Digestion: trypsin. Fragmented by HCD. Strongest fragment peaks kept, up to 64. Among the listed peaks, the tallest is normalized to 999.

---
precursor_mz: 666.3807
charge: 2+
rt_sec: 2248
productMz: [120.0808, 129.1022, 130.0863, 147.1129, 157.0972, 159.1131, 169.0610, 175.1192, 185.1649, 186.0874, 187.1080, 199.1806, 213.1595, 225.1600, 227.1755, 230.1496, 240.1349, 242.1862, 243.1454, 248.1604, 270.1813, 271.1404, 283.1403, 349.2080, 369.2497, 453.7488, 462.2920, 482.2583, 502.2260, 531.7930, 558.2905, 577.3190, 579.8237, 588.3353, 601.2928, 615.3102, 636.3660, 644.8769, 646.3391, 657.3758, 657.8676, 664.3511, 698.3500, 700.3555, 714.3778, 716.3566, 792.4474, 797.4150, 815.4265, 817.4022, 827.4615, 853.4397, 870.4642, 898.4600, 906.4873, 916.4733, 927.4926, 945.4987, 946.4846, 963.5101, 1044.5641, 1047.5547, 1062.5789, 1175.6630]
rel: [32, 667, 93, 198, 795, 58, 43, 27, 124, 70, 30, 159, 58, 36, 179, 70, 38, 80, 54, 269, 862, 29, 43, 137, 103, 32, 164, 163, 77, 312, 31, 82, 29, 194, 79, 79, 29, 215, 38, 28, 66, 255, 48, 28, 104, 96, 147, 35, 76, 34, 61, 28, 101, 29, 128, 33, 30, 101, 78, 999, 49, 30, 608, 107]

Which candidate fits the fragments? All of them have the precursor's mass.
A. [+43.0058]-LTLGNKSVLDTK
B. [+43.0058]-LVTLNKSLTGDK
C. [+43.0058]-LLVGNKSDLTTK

Choice C ([+43.0058]-LLVGNKSDLTTK). Totals of matched b and y ions: 5 for A, 4 for B and 19 for C.

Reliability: very strong
Annotation:
* 129.1022 = a1
* 130.0863 = y1-NH3
* 147.1129 = y1
* 157.0972 = b1
* 185.1649 = internal LV-CO
* 213.1595 = internal LV
* 230.1496 = y2-H2O
* 242.1862 = a2
* 243.1454 = internal NK
* 248.1604 = y2
* 270.1813 = b2
* 271.1404 = internal VGN
* 349.2080 = y3
* 369.2497 = b3
* 453.7488 = y8++
* 462.2920 = y4
* 482.2583 = y9++
* 531.7930 = y10++
* 577.3190 = y5
* 579.8237 = y11-NH3++
* 588.3353 = y11++
* 646.3391 = y6-H2O
* 657.3758 = precursor-H2O++
* 657.8676 = precursor-NH3++
* 664.3511 = y6
* 792.4474 = y7
* 853.4397 = b8-NH3
* 870.4642 = b8
* 906.4873 = y8
* 945.4987 = y9-H2O
* 946.4846 = y9-NH3
* 963.5101 = y9
* 1044.5641 = y10-H2O
* 1062.5789 = y10
* 1175.6630 = y11